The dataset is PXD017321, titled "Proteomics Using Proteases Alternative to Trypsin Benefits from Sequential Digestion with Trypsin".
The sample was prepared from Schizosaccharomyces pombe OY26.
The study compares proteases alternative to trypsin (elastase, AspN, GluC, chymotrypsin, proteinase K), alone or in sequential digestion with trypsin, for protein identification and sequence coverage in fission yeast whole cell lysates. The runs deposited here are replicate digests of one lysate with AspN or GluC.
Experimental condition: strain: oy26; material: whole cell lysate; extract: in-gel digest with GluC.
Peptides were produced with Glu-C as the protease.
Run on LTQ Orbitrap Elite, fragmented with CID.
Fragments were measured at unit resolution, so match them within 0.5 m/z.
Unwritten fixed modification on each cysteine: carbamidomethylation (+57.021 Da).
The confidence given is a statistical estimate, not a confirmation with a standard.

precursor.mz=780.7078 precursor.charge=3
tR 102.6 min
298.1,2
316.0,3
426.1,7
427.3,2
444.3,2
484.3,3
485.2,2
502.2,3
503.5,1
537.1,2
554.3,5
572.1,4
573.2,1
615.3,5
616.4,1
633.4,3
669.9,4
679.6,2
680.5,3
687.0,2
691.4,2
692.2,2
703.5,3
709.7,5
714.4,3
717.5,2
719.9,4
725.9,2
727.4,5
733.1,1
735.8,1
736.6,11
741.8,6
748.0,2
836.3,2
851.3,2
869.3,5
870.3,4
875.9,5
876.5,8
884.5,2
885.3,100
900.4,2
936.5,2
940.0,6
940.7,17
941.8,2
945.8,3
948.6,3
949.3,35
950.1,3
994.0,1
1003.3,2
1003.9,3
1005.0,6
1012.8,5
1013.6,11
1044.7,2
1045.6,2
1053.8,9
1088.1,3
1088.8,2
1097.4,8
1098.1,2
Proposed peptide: (ac)-GDTQQPTVLDRFAPHALDTSE
ID confidence: almost certain, 99%
Next best: n/a
Mods: acetylation on the N-terminus
Elemental formula: C100H154N28O37
Calculated mass: 2339.1030 Da
Precursor error: -0.6 ppm
Explained intensity: 55%
Source protein: Prolyl 3,4-dihydroxylase ofd1 (ofd1, Q11120)
Species: Schizosaccharomyces pombe
Order not fixed by the main ion series: G1-T3, P6-D10, R11-T19, S20-E21
Interpreted peaks: [(298.1, "b3-H2O"), (316.0, "b3"), (426.1, "b4-H2O"), (427.3, "b4-H2O 13C"), (572.1, "b5"), (573.2, "b5 13C"), (736.6, "y13²⁺ or b13²⁺"), (885.3, "y16²⁺"), (940.7, "y17-NH3²⁺"), (949.3, "y17²⁺"), (1053.8, "b19²⁺"), (1097.4, "b10")]